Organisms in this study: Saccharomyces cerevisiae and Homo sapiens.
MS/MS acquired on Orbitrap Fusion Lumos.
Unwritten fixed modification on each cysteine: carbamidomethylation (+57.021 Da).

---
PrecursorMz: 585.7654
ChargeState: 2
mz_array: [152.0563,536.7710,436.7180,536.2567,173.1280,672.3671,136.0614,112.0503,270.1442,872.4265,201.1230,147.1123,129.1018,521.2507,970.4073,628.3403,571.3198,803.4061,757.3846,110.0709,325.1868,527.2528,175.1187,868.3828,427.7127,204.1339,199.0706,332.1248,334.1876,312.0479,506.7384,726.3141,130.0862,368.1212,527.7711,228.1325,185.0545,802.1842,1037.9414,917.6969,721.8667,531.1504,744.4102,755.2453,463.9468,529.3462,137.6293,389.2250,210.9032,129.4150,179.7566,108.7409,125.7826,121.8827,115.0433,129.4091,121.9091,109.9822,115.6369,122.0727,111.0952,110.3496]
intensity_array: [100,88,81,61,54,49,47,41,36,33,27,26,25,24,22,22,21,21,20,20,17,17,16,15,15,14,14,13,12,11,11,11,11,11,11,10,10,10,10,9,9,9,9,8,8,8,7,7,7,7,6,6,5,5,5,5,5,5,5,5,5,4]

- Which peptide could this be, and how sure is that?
  - SLS[Phospho]MTSSLHK [99%]

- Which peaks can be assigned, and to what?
  147.1123 y1 | 571.3198 y5 | 672.3671 y6 | 803.4061 y7 | 970.4073 y8 | 201.1230 b2 | 368.1212 b3 | 129.1018 y1-H2O | 130.0862 y1-NH3 | 872.4265 y8-H3PO4 | 436.7180 y8-H3PO4 2+ | 270.1442 b3-H3PO4 | 173.1280 a2 | 536.7710 p-H3PO4 2+ | 110.0709 Imm-H

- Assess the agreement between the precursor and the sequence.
  Taking 585.7649 as the calculated m/z, the error equals +0.9 ppm.

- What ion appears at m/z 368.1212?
  The ion b3 gives the peak at m/z 368.1212; it corresponds to the first 3 residues (SLS), charge 1+.

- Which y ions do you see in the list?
  y1, y5, y6, y7 and y8.